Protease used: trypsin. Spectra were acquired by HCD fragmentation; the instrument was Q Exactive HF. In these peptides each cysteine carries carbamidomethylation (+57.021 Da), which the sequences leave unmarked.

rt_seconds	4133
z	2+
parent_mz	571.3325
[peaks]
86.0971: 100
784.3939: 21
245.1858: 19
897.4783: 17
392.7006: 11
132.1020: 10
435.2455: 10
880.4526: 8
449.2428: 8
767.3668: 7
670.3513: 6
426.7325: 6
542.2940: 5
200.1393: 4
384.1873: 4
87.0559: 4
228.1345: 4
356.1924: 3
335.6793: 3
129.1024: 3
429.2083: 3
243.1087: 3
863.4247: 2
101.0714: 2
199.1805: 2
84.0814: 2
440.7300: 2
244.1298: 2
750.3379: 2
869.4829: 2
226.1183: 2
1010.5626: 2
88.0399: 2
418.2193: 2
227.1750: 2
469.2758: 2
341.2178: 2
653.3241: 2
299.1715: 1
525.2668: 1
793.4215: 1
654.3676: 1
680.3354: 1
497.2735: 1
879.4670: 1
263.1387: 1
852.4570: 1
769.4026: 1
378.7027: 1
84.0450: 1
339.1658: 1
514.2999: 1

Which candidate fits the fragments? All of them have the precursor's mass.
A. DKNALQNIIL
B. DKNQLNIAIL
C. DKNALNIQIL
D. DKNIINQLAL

DKNALQNIIL, listed as A.

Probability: 99%
Fragment annotation:
m/z 84.0450: immonium Q-NH3
m/z 84.0814: immonium K-NH3
m/z 86.0971: immonium L/I
m/z 87.0559: immonium N
m/z 88.0399: a1
m/z 101.0714: immonium Q
m/z 132.1020: y1
m/z 200.1393: internal NI-CO
m/z 226.1183: b2-H2O
m/z 227.1750: y2-H2O
m/z 228.1345: internal NI
m/z 243.1087: internal QN
m/z 244.1298: b2
m/z 245.1858: y2
m/z 263.1387: b5-NH3 2+
m/z 299.1715: internal NAL
m/z 335.6793: b6 2+
m/z 341.2178: internal NII
m/z 356.1924: internal LQN
m/z 384.1873: b7-NH3 2+
m/z 392.7006: b7 2+
m/z 429.2083: b4
m/z 440.7300: b8-NH3 2+
m/z 449.2428: b8 2+
m/z 469.2758: internal LQNI
m/z 497.2735: b9-NH3 2+
m/z 514.2999: a5
m/z 525.2668: b5-NH3
m/z 542.2940: b5
m/z 653.3241: b6-NH3
m/z 670.3513: b6
m/z 767.3668: b7-NH3
m/z 784.3939: b7
m/z 869.4829: a8
m/z 879.4670: b8-H2O
m/z 880.4526: b8-NH3
m/z 897.4783: b8
m/z 1010.5626: b9